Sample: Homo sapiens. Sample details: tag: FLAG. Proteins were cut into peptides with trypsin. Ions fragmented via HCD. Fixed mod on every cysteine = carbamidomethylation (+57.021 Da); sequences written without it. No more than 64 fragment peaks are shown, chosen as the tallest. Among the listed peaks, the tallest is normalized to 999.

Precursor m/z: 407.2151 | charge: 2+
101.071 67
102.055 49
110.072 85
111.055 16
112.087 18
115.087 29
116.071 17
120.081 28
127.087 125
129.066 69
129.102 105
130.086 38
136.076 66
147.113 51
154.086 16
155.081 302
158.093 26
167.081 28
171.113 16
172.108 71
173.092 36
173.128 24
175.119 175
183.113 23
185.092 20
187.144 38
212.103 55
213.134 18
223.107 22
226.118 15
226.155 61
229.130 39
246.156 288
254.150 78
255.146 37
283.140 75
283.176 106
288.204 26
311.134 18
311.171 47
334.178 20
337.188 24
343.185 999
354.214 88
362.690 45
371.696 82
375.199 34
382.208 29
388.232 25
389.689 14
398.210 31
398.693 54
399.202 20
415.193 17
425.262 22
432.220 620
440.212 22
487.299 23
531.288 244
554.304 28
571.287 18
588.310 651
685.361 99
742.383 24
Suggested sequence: AGPGVGEAR
Assignment confidence: very strong, 99%
Chemical formula: C33H56N12O12; Monoisotopic mass: 812.4141 Da; Precursor error: +1.9 ppm; Backbone bonds with an ion: 8 of 8; Source protein: Coiled-coil domain-containing protein 8 (CCDC8, Q9H0W5); Position in protein: 217-225; Stretches of unproven order: none
Peak labels:
mz,ion
175.12,y1
246.16,y2
375.20,y3
432.22,y4
531.29,y5
588.31,y6
685.36,y7
343.19,y7++
742.38,y8
371.70,y8++
129.07,b2
226.12,b3
283.14,b4
382.21,b5
158.09,y1-NH3
229.13,y2-NH3
415.19,y4-NH3
571.29,y6-NH3
334.18,y7-H2O++
362.69,y8-H2O++
111.06,b2-H2O
101.07,a2
255.15,a4
354.21,a5
398.21,p-H2O++
127.09,internal GP-CO
155.08,internal GP
212.10,internal GPG
254.15,internal PGV
311.17,internal GPGV
440.21,internal PGVGE
102.06,immonium E
112.09,immonium R-NH3